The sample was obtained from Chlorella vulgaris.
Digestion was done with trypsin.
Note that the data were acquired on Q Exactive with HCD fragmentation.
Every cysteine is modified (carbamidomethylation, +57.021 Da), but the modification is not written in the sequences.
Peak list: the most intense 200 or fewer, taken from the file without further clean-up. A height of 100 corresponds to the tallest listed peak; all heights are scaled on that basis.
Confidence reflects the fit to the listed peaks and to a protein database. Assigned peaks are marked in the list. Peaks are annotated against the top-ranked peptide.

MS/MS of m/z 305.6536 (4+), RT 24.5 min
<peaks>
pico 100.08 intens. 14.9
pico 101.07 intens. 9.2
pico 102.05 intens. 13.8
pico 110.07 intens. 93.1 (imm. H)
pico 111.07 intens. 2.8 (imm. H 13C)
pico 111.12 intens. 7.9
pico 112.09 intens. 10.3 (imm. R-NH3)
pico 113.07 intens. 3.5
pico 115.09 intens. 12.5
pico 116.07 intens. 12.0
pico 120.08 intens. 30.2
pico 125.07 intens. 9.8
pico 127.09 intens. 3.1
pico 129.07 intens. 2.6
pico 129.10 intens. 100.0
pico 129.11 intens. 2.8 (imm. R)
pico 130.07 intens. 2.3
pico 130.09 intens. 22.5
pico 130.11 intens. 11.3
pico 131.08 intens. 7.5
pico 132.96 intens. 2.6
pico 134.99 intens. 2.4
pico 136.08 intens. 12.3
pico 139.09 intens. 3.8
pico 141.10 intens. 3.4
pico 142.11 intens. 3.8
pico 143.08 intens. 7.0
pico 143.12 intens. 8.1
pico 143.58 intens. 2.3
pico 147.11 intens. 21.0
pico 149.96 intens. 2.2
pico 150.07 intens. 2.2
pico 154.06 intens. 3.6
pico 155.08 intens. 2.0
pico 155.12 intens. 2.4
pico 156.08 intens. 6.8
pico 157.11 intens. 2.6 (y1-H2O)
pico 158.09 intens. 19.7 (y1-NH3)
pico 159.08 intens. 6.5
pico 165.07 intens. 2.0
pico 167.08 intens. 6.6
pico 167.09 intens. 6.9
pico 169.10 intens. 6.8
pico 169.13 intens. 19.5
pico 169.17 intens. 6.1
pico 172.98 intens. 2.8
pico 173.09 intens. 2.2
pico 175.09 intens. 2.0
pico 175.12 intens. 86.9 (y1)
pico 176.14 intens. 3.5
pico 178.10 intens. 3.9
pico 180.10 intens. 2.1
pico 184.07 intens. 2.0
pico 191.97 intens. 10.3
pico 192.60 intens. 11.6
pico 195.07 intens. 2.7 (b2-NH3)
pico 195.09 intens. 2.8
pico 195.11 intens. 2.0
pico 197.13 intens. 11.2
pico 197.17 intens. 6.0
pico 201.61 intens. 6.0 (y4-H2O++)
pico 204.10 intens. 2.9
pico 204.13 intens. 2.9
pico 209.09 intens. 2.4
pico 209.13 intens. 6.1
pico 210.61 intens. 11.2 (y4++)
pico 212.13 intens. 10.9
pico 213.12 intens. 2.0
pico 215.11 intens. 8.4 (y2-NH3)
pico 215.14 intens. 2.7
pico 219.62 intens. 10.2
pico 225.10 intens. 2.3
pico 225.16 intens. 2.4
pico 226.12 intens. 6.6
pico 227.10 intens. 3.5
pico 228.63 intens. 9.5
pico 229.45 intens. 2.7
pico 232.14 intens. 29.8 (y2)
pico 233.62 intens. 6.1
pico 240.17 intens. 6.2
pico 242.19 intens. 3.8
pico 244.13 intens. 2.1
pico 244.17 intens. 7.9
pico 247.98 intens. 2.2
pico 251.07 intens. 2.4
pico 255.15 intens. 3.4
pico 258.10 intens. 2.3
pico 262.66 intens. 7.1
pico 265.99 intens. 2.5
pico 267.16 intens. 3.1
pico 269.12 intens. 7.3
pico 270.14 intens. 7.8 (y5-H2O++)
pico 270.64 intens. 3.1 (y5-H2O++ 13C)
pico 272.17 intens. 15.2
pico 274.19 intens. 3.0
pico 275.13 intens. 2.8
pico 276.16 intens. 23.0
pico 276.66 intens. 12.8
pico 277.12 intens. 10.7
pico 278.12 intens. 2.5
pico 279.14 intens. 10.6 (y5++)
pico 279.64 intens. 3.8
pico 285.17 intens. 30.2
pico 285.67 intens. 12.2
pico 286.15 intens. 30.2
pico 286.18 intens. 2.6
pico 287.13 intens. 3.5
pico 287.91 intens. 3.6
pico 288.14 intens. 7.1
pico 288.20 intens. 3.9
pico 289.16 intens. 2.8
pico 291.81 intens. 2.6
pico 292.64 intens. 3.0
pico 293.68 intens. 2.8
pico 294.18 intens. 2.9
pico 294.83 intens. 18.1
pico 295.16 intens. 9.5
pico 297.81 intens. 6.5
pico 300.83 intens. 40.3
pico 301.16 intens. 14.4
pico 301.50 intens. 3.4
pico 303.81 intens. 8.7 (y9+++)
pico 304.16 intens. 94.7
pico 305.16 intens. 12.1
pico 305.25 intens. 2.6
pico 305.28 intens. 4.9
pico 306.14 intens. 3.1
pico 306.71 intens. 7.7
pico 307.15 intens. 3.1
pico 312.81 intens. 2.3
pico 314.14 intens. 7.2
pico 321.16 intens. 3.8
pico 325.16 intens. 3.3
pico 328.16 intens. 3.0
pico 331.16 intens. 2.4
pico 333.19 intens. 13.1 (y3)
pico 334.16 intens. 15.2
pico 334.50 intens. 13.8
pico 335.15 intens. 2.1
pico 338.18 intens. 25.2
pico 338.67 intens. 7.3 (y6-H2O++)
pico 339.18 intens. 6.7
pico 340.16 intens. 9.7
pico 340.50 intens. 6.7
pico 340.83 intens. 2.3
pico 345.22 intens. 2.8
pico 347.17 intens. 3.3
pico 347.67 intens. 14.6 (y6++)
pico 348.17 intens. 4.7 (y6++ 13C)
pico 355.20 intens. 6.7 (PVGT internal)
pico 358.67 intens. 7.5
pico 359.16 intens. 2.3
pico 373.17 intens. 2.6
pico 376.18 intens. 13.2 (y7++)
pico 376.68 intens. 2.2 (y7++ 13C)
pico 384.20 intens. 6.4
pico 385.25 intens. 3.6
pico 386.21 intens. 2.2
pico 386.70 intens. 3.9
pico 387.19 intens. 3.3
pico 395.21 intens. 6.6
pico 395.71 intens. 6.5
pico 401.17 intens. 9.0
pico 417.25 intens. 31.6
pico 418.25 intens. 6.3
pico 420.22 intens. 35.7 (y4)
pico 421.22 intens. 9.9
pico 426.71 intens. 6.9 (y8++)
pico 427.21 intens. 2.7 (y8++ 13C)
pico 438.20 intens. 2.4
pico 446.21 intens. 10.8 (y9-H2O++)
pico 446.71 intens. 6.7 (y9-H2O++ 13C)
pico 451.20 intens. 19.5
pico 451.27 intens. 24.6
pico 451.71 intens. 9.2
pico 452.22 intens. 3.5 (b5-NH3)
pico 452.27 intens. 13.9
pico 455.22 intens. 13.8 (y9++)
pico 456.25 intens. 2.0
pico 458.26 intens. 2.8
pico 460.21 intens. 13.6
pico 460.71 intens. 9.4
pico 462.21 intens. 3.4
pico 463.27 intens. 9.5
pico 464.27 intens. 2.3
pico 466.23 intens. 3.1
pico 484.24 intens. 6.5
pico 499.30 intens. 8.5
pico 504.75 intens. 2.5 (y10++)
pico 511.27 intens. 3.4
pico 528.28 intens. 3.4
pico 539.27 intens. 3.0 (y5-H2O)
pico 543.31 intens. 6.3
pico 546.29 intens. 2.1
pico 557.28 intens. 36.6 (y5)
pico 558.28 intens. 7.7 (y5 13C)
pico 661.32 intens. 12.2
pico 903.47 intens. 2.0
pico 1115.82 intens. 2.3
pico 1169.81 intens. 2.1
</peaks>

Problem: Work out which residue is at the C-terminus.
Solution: The residue is arginine (R).

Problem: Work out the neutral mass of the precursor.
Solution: Taking the proton mass 1.00728 off the m/z and then multiplying by 4 gives 1218.585 Da.

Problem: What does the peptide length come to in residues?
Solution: Residues: 12.

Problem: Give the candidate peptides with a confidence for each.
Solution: NPVGTGHHSTGR (confident, 99%)

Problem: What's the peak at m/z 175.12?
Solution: What appears at m/z 175.12 is y1, namely the last residue (R), charge 1+.

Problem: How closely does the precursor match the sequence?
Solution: The calculated m/z comes out at 305.6536, for an error of -0.1 ppm.